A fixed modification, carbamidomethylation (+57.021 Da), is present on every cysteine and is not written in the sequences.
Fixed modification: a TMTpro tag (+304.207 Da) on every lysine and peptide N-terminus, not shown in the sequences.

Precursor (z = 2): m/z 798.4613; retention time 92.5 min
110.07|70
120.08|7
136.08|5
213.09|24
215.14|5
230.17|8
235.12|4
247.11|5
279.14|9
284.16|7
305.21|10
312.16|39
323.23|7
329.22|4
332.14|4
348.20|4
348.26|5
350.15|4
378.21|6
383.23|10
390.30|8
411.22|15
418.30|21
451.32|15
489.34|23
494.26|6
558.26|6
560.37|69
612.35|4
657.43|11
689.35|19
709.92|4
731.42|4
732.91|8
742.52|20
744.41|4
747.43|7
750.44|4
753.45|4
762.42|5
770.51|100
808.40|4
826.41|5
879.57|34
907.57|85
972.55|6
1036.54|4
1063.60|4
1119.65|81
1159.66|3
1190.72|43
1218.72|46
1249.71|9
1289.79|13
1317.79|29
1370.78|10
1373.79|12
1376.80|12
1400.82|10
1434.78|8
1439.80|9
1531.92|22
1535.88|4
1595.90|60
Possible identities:
1. LAAPIHPDVVM[+15.9949]L	99%
Modified residues: oxidation on M11 | Elemental formula: C67[13C]7H123N15[15N]2O19S | Mass error: +0.2 ppm | Matched intensity: 76% | Cleavages seen: 10 of 11 | Precursor neutral mass: 1594.908 Da | Order not fixed by the main ion series: P7-D8
Peaks accounted for:
110.07 imm H
213.09 internal PD
215.14 y2-CH4SO
235.12 internal HP
247.11 internal VM[+15.9949]
279.14 y2
305.21 intact tag
312.16 internal PDV
348.20 internal PIH
350.15 internal HPD
378.21 y3
390.30 a1
411.22 internal PDVV
418.30 b1
489.34 b2
558.26 internal PDVVM[+15.9949]
560.37 b3
657.43 b4
689.35 y6
732.91 b11++
742.52 a5
762.42 y7-CH4SO
770.51 b5
808.40 y7-H2O
826.41 y7
879.57 a6
907.57 b6
972.55 y9-CH4SO
1036.54 y9
1119.65 b8
1190.72 a9
1218.72 b9
1289.79 a10
1317.79 b10
1400.82 b11-CH4SO

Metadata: The sample comes from Rattus norvegicus. Protease for the digest: trypsin. For these measurements the instrument was Q Exactive HF.